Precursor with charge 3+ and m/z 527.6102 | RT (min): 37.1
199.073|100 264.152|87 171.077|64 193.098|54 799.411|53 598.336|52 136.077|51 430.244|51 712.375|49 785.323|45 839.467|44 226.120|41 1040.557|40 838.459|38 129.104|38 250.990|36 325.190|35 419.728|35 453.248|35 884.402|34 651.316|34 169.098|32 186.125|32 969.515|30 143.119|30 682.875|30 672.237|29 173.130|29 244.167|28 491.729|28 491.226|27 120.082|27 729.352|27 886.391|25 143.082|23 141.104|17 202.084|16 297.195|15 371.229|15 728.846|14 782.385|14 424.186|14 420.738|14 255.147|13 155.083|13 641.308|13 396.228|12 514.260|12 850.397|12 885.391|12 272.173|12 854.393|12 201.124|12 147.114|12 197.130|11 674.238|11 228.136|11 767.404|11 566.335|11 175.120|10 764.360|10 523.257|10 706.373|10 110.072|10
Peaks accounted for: 175.120 -> y1 +R, 272.173 -> y2 +P, 430.244 -> y4 +GT, 264.152 -> y5^2+ +P, 598.336 -> y6 +A, 712.375 -> y7 +N, 799.411 -> y8 +S, 969.515 -> y10 +GL, 1040.557 -> y11 +A, 682.875 -> y15^2+, 255.147 -> y2-NH3, 782.385 -> y8-NH3, 199.073 -> b2-H2O, 424.186 -> b5-H2O, 523.257 -> b6-H2O, 651.316 -> b8-H2O, 226.120 -> internal-PGA, 228.136 -> internal-GAV, 325.190 -> internal-PGAV, 396.228 -> internal-PGAVA, 453.248 -> internal-PGAVAG
Ranking:
* (+42.01)-SSPGAVAGLSNAPGTPR | 99%
Modified residues: acetylation on the N-terminus; Chemical formula: C66H109N21O24; Calculated monoisotopic mass: 1579.7954 Da; Mass error: +8.4 ppm; Matched intensity: 41%; Cleavages seen: 10 of 16; Protein: Single-stranded DNA-binding protein 4 (SSBP4, Q9BWG4); Location: 341-357; Species: Homo sapiens

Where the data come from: The sample originates from Homo sapiens. The proteins underwent trypsin digestion. Spectra were acquired by HCD fragmentation.